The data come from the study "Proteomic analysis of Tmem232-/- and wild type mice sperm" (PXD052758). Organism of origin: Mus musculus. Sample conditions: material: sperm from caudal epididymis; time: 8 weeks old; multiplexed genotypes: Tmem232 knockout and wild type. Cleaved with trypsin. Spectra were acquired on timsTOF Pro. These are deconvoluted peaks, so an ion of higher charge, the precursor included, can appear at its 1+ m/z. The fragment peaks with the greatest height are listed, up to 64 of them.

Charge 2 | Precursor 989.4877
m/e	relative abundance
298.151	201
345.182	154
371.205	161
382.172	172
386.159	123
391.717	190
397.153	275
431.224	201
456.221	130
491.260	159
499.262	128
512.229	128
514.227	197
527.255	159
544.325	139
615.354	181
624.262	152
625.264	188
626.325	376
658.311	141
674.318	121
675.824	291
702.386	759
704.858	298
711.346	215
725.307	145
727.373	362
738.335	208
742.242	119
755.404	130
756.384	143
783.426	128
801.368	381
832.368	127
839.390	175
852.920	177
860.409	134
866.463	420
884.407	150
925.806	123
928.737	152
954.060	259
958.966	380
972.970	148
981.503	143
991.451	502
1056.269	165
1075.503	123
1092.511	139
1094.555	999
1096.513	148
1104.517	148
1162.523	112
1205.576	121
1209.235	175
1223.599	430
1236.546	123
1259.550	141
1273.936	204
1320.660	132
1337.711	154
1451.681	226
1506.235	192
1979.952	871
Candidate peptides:
#1 AGQAQADLETQYSALQQR	probable
Modified residues: none; Chemical formula: C82H132N26O31; Mass error: +2.9 ppm; Explained intensity: 24%; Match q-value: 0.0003; Protein match: Golgb1 protein (Golgb1, B2RWW2); Position in protein: 360-377; Precursor neutral mass: 1976.961 Da; Residues the ladder does not order: A1-Q5, D7-L8, T10-Y12, A14-R18
Identified fragments:
ion	m/z
y5	615.354
y6	702.386
y9	1094.555
y10	1223.599
b5	456.221
b6	527.255
b9	884.407
y10-H2O	1205.576
b8-NH3	738.335
b12-NH3	1259.550
a6	499.262